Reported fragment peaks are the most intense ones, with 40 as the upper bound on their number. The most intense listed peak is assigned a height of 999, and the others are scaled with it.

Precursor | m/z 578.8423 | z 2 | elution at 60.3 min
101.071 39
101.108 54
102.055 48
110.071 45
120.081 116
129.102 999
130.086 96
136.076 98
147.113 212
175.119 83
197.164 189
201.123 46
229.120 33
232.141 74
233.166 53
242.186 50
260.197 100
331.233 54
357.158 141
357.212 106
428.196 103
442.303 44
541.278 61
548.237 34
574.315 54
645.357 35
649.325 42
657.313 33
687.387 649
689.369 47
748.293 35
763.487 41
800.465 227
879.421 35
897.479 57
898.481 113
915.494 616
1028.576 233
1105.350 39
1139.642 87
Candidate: KIDLPMQALK (prob. 99%)
Mods: none
Formula: C52H93N13O14S
Calculated mass: 1155.6686 Da
Matched intensity: 73%
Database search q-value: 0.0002
From protein: Male fertility factor kl3 (kl-3, A8Y5B7)
Location: 634-643
Neutral mass: 1155.670 Da
Annotation: 147.11 (y(1)); 260.20 (y(2)); 331.23 (y(3)); 687.39 (y(6)); 800.47 (y(7)); 915.49 (y(8)); 1028.58 (y(9)); 242.19 (b(2)); 357.21 (b(3)); 897.48 (b(8)); 129.10 (y(1)-H2O); 130.09 (y(1)-NH3); 101.11 (a(1)); 357.16 (int. PMQ); 428.20 (int. PMQA); 541.28 (int. PMQAL); 101.07 (imm(Q))

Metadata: Material from Drosophila melanogaster was analysed. Proteomic analysis of sperm isolated from seminal vesicles of Drosophila melanogaster males to expand the sperm proteome. Sperm came from 7-day-old virgin and mated males, about 300 males pooled per replicate, with two biological replicates per condition planned. Sample conditions: strain: w1118; material: sperm from seminal vesicles; time: 7 days old; medium: cornmeal medium. Proteolysis: trypsin. Measurements were performed with Q Exactive as the instrument.